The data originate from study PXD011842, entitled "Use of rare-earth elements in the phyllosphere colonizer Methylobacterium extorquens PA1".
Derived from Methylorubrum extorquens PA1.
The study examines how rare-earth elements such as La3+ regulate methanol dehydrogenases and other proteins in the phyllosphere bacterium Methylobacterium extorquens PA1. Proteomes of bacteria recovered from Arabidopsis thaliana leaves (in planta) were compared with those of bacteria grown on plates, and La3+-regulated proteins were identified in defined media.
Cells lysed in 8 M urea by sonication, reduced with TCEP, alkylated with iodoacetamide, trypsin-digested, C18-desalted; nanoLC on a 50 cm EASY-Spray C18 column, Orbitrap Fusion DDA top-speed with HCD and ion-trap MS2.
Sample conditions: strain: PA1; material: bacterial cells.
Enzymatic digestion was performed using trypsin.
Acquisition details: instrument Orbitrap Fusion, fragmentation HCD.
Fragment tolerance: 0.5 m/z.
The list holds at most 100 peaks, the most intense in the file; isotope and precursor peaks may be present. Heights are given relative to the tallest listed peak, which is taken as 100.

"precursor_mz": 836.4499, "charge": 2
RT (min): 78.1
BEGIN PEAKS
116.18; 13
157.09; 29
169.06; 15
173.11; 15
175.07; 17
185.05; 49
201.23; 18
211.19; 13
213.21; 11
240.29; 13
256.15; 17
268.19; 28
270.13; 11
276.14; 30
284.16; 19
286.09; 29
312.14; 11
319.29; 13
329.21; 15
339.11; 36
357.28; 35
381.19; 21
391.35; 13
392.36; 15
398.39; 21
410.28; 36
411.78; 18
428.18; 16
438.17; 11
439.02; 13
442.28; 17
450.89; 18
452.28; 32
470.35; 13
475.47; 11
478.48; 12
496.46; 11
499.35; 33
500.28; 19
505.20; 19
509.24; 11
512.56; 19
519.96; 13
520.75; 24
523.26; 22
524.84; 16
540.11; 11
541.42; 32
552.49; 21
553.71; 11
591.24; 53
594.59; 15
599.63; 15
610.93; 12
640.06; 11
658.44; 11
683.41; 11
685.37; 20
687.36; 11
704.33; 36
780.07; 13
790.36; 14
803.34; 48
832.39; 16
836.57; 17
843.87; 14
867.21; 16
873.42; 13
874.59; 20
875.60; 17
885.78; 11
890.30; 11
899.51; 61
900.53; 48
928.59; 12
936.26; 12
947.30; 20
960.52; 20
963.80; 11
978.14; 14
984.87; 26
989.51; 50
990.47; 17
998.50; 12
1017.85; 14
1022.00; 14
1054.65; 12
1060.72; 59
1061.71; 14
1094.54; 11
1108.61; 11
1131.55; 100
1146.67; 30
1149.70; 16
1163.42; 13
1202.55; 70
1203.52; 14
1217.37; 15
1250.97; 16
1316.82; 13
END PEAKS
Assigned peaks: 157.09 (a2 or y1-H2O), 175.07 (y1), 185.05 (b2), 256.15 (b3), 276.14 (y2), 329.21 (a4), 339.11 (b4-H2O), 357.28 (b4), 442.28 (a5), 452.28 (b5-H2O), 470.35 (b5), 523.26 (b6-H2O), 541.42 (b6), 591.24 (y5), 658.44 (y13++), 683.41 (b8), 687.36 (y6-NH3), 704.33 (y6), 803.34 (y7), 874.59 (y8), 989.51 (y9), 990.47 (y9 isotope), 1131.55 (y11), 1202.55 (y12), 1203.52 (y12 isotope)
Likeliest peptide: ALATLAAADAVLAEDTR
P(correct): 0.99
Not ruled out: none found
Chemical formula: C71H122N20O26; Theoretical neutral mass: 1670.8839 Da; Share of listed intensity explained: 37%; Cleavages seen: 12 of 16; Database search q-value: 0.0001; Precursor neutral mass: 1670.885 Da